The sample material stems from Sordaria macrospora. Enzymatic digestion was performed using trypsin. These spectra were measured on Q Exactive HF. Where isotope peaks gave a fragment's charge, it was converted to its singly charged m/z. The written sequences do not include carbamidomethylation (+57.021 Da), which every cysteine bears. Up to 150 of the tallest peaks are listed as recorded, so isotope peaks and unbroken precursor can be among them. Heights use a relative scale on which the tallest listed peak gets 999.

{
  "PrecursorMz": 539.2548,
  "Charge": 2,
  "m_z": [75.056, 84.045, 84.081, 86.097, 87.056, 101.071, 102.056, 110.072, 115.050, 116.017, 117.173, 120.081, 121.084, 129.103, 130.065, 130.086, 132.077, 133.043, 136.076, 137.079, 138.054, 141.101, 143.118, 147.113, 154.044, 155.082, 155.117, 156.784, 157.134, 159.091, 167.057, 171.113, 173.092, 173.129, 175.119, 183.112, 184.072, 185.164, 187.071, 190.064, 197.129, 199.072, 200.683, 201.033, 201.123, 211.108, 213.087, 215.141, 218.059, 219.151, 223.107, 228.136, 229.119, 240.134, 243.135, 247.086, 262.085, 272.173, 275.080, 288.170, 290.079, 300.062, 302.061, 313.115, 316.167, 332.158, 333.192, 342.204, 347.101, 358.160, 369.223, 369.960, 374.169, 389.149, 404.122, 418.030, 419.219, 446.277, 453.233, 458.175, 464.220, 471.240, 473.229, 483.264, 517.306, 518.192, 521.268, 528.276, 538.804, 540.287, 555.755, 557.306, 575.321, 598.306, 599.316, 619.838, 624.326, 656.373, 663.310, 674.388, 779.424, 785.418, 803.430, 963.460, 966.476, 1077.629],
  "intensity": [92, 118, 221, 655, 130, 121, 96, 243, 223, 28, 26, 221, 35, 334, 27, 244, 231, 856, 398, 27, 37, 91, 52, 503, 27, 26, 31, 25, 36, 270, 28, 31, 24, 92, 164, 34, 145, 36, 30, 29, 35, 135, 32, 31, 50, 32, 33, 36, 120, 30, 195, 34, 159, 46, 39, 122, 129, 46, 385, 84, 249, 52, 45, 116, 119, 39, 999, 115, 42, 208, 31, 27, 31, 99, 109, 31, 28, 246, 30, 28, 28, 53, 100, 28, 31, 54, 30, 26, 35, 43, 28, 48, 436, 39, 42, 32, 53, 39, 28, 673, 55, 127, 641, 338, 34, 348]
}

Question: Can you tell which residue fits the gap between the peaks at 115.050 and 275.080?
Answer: The residue mass of cysteine (C) with carbamidomethylation is 160.031, which matches the gap of 160.030.

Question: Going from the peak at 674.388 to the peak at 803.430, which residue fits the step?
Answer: Here the gap is 129.042, a match for glutamate (E) with its residue mass of 129.043.

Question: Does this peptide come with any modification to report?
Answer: No reportable modification.

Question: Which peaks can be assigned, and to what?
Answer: 147.113: y1 +K; 333.192: y2 +W; 446.277: y3 +I; 575.321: y4 +E; 674.388: y5 +V; 803.430: y6 +E; 963.460: y7 +C; 115.050: b2 +GG; 275.080: b3 +C; 404.122: b4 +E; 129.103: y1-H2O; 130.086: y1-NH3; 316.167: y2-NH3; 557.306: y4-H2O; 656.373: y5-H2O; 785.418: y6-H2O; 473.229: y7-H2O^2+; 87.056: a2; 247.086: a3; 190.064: int. GC-CO; 201.123: int. EV-CO; 211.108: int. EV-H2O; 215.141: int. EI-CO; 218.059: int. GC; 229.119: int. EV; 243.135: int. EI; 262.085: int. CE-CO; 290.079: int. CE; 342.204: int. VEI; 347.101: int. GCE; 358.160: int. EVE; 389.149: int. CEV; 518.192: int. CEVE; 84.045: imm. E-H2O; 84.081: imm. K-NH3; 86.097: imm. L/I; 102.056: imm. E; 133.043: imm. C(cam); 159.091: imm. W

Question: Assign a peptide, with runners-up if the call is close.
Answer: GGCEVEIWK
Est. probability: 99%
Lower-ranked matches: n/a

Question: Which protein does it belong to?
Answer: Acyl-CoA desaturase (SMACR_01733, A0A8S9A0Z2), residues 429 to 437.

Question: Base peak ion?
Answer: That peak, m/z 333.192, is y2: the last 2 residues (WK), charge 1+.

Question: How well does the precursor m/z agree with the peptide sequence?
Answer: m/z calculated: 539.2553. Resulting error: -1.0 ppm.